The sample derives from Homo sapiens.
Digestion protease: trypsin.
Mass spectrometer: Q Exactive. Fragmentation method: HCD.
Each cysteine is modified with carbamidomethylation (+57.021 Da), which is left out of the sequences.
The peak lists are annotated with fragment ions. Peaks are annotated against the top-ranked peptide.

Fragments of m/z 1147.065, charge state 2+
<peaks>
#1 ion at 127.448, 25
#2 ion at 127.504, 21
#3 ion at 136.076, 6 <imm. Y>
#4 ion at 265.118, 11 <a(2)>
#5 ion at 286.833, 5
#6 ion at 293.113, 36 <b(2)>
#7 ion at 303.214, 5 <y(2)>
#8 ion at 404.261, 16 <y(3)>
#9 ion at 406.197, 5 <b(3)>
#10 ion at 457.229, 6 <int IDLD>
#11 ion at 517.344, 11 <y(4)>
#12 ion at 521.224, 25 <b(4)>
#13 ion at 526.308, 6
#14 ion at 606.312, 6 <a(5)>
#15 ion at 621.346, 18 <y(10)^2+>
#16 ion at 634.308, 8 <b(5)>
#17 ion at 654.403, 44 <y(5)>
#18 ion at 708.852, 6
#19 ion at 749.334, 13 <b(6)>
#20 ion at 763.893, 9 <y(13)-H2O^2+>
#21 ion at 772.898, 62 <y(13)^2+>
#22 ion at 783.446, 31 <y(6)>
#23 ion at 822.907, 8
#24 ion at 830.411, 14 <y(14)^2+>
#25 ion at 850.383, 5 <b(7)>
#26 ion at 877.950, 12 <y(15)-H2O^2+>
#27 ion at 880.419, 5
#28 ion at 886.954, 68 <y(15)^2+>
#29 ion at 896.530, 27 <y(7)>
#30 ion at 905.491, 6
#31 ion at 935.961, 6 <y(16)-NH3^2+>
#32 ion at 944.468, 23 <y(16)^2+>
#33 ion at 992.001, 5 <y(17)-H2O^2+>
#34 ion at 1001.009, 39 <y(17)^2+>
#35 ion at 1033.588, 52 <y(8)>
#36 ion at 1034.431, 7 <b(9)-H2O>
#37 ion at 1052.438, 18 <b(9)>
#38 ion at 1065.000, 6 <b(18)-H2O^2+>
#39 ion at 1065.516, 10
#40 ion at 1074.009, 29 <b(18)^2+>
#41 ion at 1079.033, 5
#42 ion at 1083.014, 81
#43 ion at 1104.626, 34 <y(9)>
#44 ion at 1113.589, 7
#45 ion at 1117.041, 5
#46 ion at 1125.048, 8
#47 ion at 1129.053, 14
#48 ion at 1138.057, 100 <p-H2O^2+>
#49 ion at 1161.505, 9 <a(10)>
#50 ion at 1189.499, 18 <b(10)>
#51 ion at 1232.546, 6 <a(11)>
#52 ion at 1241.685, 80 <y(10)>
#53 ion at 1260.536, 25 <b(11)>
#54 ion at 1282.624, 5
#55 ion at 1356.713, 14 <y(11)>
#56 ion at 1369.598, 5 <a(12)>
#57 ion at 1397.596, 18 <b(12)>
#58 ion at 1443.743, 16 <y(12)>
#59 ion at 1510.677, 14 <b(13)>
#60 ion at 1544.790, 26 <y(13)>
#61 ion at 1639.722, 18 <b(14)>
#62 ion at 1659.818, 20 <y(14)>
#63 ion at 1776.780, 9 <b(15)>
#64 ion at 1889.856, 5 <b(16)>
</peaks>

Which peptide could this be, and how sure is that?
YEIDLDTSDHAHLEHITRK - very strong, 99%

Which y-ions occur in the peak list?
y2, y3, y4, y5, y6, y7, y8, y9, y10, y11, y12, y13, y14, y15, y16 and y17.

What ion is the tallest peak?
Peak m/z 1138.057 -> p-H2O^2+: the whole peptide after loss of water.